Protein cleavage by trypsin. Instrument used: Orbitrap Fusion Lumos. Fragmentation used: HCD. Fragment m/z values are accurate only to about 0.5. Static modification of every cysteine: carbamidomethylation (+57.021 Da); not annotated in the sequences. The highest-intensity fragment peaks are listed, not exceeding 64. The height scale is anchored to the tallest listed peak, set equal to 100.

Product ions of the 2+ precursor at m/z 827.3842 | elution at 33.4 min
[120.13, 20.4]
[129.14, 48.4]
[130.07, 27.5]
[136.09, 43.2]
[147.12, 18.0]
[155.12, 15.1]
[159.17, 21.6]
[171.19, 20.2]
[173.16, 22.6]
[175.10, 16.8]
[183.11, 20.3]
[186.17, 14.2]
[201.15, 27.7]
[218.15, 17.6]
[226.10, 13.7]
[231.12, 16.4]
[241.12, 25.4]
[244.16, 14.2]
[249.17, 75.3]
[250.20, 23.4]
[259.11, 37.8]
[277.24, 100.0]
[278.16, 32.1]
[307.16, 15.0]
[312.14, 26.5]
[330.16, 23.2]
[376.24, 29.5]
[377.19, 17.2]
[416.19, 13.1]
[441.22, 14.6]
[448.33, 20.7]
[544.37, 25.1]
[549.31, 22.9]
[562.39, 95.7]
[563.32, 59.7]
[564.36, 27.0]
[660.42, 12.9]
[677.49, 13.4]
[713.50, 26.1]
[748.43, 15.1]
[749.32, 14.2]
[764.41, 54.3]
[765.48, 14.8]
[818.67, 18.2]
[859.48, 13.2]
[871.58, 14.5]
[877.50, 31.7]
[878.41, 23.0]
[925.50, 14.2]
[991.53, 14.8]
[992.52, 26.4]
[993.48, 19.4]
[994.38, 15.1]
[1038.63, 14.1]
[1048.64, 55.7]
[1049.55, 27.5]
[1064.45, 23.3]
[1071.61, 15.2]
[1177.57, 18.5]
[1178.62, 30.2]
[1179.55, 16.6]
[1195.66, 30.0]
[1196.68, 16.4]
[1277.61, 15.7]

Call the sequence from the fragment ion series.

The precursor appears at m/z 827.3842 with charge 2+; its neutral mass is 1652.754 Da.

y ladder, starting at 19.018 for water plus a proton, read from the C-terminus:
y1 147.12: +128.10 = K/Q
y2 218.15: +71.03 = A
y4 448.33: +230.18 = possibly D + D, or E + T, or M + V
y5 549.31: +100.98 = T
y6 677.49: +128.18 = K/Q
y7 764.41: +86.92 = S
y8 877.50: +113.09 = L/I
y9 991.53: +114.03 = N
y10 1048.64: +57.11 = G
y11 1195.66: +147.02 = F
Delta mass, final y ion to intact peptide (MH+): 458.10 = a gap, left open

b-ion ladder, read starting at the N-terminus, from a single proton (1.007):
b2 201.15: +200.14 = possibly A + E, or L/I + S, or T + V
b3 330.16: +129.01 = E

From b 330.16, y 1195.66 and the neutral mass: 128.95 = E

The steps fix {200.14}EEFGNLS(K/Q)T{230.18}A(K/Q), where a mass stands for residues that they leave open. I and L are not distinguished.

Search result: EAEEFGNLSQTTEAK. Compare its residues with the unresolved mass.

- EA: calculated 200.080, observed 200.14
- TE: calculated 230.090, observed 230.18
Calculated mass 1652.753 Da; observed 1652.754 Da.

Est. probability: 0.99
Annotated peaks:
147.12  y1+
218.15  y2+
448.33  y4+
549.31  y5+
677.49  y6+
764.41  y7+
877.50  y8+
991.53  y9+
1048.64  y10+
1195.66  y11+
201.15  b2+
330.16  b3+
129.14  y1-H2O+
660.42  y6-NH3+
859.48  y8-H2O+
183.11  b2-H2O+
312.14  b3-H2O+
441.22  b4-H2O+
173.16  a2+
1178.62  y11-NH3+ or a11+
818.67  p-H2O++
120.13  immonium F
765.48  y7+ 13C
1049.55  y10+ 13C
1196.68  y11+ 13C